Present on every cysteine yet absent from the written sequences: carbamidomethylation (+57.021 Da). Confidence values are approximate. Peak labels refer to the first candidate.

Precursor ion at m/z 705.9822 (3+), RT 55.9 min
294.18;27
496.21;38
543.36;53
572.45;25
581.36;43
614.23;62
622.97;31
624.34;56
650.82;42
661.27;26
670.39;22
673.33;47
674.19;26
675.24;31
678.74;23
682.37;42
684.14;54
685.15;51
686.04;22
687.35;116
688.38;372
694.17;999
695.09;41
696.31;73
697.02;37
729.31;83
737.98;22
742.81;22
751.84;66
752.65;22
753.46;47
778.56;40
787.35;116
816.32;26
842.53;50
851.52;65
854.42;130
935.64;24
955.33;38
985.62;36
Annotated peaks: 294.18 y_2 +FK, 496.21 y_4 +SD, 624.34 y_5 +Q, 753.46 y_6 +E, 854.42 y_7 +T, 955.33 y_8 +T, 650.82 y_12^2, 694.17 y_13^2 +S, 751.84 y_14^2 +D, 787.35 y_15^2 +A, 851.52 y_16^2 +Q, 543.36 b_5, 614.23 b_6 +A, 729.31 b_7 +D, 816.32 b_8 +S, 581.36 b_12^2, 682.37 b_14^2 +TT, 985.62 b_19^2
Possible peptides:
  IDSVQADSGSNSTTEQSDFK, very strong
Theoretical neutral mass: 2114.9240 Da | Precursor error: +0.4 ppm | Matched intensity: 63% | Cleavages seen: 12 of 19 | Protein: Protein SSD1 (SSD1, P24276) | Protein positions: 193-212

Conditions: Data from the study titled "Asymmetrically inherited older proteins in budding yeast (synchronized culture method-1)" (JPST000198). This one is from Saccharomyces cerevisiae. The study looks for older proteins that are asymmetrically kept by budding yeast mother cells during division. Cells were synchronized in G1 with alpha-factor mating pheromone, then grown through one cycle while newly made proteins were labelled with a stable isotope amino acid. Mother and daughter cells were then separated and analysed in three datasets, each split into fractions. Recorded for this sample: material: mother cells; treatment: alpha-factor synchronization; time: one cell cycle after G1 release; fraction: fraction 1. The sample was digested using trypsin. Instrument for these spectra: LTQ Orbitrap. Fragment m/z values are accurate only to about 0.5.